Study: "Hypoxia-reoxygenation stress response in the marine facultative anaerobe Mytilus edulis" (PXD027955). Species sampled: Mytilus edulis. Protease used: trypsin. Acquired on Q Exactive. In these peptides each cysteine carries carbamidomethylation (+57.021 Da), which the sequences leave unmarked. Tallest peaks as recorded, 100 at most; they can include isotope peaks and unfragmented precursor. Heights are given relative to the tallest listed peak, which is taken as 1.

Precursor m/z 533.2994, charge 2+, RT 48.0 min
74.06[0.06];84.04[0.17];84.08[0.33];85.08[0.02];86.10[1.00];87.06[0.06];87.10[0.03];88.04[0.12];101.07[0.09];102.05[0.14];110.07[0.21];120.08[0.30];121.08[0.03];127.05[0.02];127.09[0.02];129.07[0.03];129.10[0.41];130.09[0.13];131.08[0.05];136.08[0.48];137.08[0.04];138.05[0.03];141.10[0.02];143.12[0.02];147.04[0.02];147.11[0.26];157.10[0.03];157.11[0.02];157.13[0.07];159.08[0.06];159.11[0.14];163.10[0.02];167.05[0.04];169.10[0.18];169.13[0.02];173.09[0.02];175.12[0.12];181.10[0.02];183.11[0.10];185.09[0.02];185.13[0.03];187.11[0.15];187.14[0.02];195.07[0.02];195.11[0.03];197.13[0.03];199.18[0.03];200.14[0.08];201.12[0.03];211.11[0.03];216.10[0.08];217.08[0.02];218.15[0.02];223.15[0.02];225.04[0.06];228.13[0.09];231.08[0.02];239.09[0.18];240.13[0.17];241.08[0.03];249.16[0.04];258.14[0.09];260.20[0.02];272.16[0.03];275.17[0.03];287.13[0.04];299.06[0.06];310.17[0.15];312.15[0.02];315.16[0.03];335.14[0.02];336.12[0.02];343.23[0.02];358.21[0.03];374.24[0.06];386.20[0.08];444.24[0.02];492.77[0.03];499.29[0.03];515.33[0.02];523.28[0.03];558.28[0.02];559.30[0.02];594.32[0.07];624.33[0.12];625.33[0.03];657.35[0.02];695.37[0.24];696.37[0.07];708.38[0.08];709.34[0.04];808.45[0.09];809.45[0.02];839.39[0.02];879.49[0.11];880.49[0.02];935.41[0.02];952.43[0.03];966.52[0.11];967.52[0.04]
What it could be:
1) VSALATNVYK: 99%
Modified residues: none | Precursor mass error: -2.2 ppm | Share of listed intensity explained: 63% | Bonds covered: 9 of 9 | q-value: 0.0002 | Protein match: SPAG9 (MEDL_18121, A0A8S3R9W6) | Protein's organism: Mytilus edulis | Neutral mass: 1064.584 Da
Interpreted peaks:
m/z 147.11: y1
m/z 310.17: y2
m/z 523.28: y4
m/z 624.33: y5
m/z 695.37: y6
m/z 808.45: y7
m/z 879.49: y8
m/z 966.52: y9
m/z 187.11: b2
m/z 258.14: b3
m/z 657.35: b7
m/z 129.10: y1-H2O
m/z 130.09: y1-NH3
m/z 169.10: b2-H2O
m/z 240.13: b3-H2O
m/z 159.11: a2
m/z 131.08: internal SA-CO
m/z 157.13: internal AL-CO
m/z 159.08: internal SA
m/z 173.09: internal AT
m/z 185.13: internal AL
m/z 216.10: internal TN
m/z 272.16: internal SAL
m/z 287.13: internal ATN
m/z 315.16: internal TNV
m/z 386.20: internal ATNV
m/z 74.06: immonium T
m/z 84.08: immonium K-NH3
m/z 86.10: immonium L/I
m/z 87.06: immonium N
m/z 136.08: immonium Y
m/z 85.08: immonium K-NH3 isotope
m/z 87.10: immonium L/I isotope
m/z 137.08: immonium Y isotope
m/z 625.33: y5 isotope
m/z 696.37: y6 isotope
m/z 809.45: y7 isotope
m/z 880.49: y8 isotope
m/z 967.52: y9 isotope